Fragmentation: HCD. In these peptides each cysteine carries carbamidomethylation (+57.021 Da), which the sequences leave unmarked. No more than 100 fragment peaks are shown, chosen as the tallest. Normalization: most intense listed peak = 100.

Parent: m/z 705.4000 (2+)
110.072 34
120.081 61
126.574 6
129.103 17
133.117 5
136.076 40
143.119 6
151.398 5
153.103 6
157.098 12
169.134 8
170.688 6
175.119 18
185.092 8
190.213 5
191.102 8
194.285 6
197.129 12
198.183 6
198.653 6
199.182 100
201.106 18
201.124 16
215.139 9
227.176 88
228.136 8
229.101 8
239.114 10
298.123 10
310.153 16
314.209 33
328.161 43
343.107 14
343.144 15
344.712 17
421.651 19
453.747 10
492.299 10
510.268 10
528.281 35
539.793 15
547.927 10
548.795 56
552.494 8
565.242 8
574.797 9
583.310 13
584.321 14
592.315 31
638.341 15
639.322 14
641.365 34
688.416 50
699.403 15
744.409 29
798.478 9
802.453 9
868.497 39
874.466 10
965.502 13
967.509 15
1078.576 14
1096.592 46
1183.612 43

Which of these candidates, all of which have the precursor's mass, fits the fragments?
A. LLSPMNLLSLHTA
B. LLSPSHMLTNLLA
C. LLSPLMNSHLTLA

Answer: A

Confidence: 0.99
Matched peaks:
  110.072 H immonium
  157.098 internal SP-CO
  185.092 internal SP
  191.102 y2+
  199.182 a2+
  201.106 internal PM-CO
  201.124 internal LS
  227.176 b2+
  228.136 internal NL
  229.101 internal PM
  239.114 internal HT
  310.153 y3-H2O+
  314.209 b3+
  328.161 y3+
  343.144 internal PMN
  510.268 y5-H2O+
  528.281 y5+
  539.793 y10-H2O++
  548.795 y10++
  583.310 y11-H2O++
  592.315 y11++
  638.341 b6-H2O+
  639.322 b6-NH3+
  641.365 y6+
  868.497 y8+
  1078.576 y10-H2O+
  1096.592 y10+
  1183.612 y11+